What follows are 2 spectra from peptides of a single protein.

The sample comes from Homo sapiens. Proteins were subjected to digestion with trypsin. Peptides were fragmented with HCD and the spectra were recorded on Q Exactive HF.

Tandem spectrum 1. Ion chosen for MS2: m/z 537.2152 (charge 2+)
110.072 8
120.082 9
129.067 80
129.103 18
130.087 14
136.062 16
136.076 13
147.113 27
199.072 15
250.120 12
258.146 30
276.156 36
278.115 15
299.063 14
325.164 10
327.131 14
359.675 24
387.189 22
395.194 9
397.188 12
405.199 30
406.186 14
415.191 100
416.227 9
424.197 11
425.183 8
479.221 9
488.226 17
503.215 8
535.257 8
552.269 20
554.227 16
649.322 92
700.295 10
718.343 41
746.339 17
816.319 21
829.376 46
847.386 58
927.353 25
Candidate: GAES[Phospho]PFEEK, 0.99
Peak annotations: F immonium at 120.082; b2 at 129.067; y1-H2O at 129.103; y1-NH3 at 130.087; y1 at 147.113; y2-H2O at 258.146; y2 at 276.156; y5^2+ at 325.164; b4-H3PO4 at 327.131; y6-H3PO4^2+ at 359.675; y3-H2O at 387.189; y3 at 405.199; y7-H3PO4^2+ at 424.197; precursor-H3PO4^2+ at 488.226; PFEE internal at 503.215; y4 at 552.269; y5 at 649.322; b7-H3PO4 at 700.295; y6-H3PO4 at 718.343; y6 at 816.319; y7-H3PO4 at 847.386; y7-H2O at 927.353

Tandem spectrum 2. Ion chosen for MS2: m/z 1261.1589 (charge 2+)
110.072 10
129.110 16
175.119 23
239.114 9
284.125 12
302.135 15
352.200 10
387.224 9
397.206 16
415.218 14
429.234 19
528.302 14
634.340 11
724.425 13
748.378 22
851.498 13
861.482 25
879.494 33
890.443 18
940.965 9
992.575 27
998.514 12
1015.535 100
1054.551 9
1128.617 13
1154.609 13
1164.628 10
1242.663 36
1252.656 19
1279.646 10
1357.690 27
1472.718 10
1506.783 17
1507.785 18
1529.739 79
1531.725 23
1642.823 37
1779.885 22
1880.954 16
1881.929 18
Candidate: VDSILLTHIGDDNLPGINSMLQR, 0.99
Peak annotations: H immonium at 110.072; y1 at 175.119; TH internal at 239.114; b3-H2O at 284.125; b3 at 302.135; LTH internal at 352.200; a4 at 387.224; b4-H2O at 397.206; b4 at 415.218; DSIL internal at 429.234; b5 at 528.302; y5 at 634.340; b7-H2O at 724.425; y6 at 748.378; a8 at 851.498; b8-H2O at 861.482; b8 at 879.494; y16^2+ at 890.443; y17^2+ at 940.965; b9 at 992.575; y9-NH3 at 998.514; y9 at 1015.535; y10 at 1128.617; b11 at 1164.628; y11 at 1242.663; precursor-NH3^2+ at 1252.656; b12 at 1279.646; y12 at 1357.690; y13 at 1472.718; b14 at 1506.783; b14 iso1 at 1507.785; y14 at 1529.739; y15 at 1642.823; y16 at 1779.885

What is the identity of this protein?
Microtubule-associated protein 1B (MAP1B, P46821).